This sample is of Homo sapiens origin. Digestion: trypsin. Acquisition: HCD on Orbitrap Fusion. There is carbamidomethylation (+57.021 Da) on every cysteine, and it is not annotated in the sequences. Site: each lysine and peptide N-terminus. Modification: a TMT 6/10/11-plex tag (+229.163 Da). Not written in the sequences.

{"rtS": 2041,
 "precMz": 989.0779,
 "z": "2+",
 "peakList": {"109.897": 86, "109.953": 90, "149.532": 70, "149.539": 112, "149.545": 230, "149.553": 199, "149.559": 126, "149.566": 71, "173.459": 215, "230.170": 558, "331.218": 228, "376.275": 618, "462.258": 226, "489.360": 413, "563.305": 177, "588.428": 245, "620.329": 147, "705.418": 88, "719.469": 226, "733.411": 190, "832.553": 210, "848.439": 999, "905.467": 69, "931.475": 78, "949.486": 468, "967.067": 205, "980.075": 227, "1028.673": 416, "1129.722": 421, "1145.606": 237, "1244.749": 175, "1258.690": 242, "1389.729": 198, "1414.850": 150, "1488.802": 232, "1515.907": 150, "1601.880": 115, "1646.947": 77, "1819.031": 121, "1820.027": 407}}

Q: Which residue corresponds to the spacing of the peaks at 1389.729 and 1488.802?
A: Observed difference: 99.073. Matching residue: valine (V). Residue mass: 99.068.

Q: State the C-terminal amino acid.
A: Lysine (K)

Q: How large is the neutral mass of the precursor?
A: Subtract 1.00728 from the m/z and multiply the result by 2: 1976.141 Da.

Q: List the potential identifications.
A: TMTGLDTPVLMVIK [near certain]

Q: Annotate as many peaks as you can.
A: 848.439 is b6; 376.275 is y1; 230.170 is intact tag; 949.486 is b7; 1129.722 is y8; 1028.673 is y7; 489.360 is y2; 588.428 is y3; 1258.690 is b10; 1145.606 is b9; 1488.802 is b12; 331.218 is b1; 980.075 is parent-H2O^2; 462.258 is b2; 719.469 is y4; 832.553 is y5; 1389.729 is b11; 733.411 is b5; 563.305 is b3; 1244.749 is y9; 1414.850 is y11; 1515.907 is y12; 620.329 is b4; 1601.880 is b13; 705.418 is a5; 931.475 is b7-H2O; 1646.947 is y13